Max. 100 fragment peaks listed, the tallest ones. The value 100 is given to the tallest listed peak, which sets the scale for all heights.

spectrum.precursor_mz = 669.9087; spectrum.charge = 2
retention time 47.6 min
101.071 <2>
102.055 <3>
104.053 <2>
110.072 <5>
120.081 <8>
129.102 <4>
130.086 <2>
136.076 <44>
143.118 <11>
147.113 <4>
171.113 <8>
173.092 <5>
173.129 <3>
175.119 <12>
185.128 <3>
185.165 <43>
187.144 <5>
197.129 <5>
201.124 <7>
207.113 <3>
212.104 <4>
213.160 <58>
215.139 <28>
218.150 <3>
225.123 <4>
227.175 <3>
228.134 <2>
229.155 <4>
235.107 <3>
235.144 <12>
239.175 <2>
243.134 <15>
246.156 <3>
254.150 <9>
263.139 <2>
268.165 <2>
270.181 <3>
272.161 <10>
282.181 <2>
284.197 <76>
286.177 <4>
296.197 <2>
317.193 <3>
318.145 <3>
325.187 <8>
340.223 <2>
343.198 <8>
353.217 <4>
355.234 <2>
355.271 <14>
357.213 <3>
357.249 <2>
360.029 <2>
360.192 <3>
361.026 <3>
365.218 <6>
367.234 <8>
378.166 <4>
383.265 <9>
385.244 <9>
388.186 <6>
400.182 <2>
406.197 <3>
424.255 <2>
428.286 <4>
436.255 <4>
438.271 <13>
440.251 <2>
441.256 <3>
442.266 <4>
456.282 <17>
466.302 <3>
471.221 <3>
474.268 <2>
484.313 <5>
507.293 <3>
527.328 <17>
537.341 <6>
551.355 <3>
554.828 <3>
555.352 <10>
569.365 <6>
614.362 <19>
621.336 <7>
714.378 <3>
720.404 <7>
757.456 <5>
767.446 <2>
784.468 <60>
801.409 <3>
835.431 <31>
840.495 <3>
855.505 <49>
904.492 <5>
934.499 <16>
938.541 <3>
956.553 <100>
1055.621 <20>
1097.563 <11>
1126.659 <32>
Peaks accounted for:
143.118: internal-VA-CO
171.113: internal-VA
173.092: internal-TA
173.129: internal-VT-CO
175.119: y1
185.128: internal-AL
185.165: a2
201.124: internal-VT
213.160: b2
246.156: y2
254.150: internal-AVT-H2O
268.165: internal-TAL-H2O
270.181: internal-VAV
272.161: internal-AVT
282.181: internal-PLA
284.197: b3
286.177: internal-TAL
317.193: y3
343.198: internal-AVTA
353.217: internal-PLAA
355.271: a4
383.265: b4
385.244: internal-VTAL
466.302: b5-H2O
484.313: b5
527.328: y5
537.341: b6-H2O
554.828: y12-H2O++
555.352: b6
614.362: y6
767.446: y8-NH3
784.468: y8
855.505: y9
938.541: y10-H2O
956.553: y10
1055.621: y11
1126.659: y12
Suggested sequence: LVAVTALGSPLAAR [99%]
Theoretical neutral mass: 1337.8031 Da; Matched intensity: 62%; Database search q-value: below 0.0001; Protein match: Transcriptional regulator (H16_B1210, Q0K1X4); Residues: 212-225; Species: Cupriavidus necator; Neutral mass: 1337.803 Da

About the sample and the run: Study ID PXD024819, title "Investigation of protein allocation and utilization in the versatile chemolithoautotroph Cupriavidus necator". Species: Cupriavidus necator H16. Recorded for this sample: strain: H16 (DSM 428); genome: GCA_000009285.2; material: whole cells; setting: chemostat steady state; medium: minimal medium, ammonium limitation (fructose carbon source); dilution rate: 0.20 per hour. Cleavage enzyme: trypsin. Spectra were acquired by HCD fragmentation; the instrument was Q Exactive HF.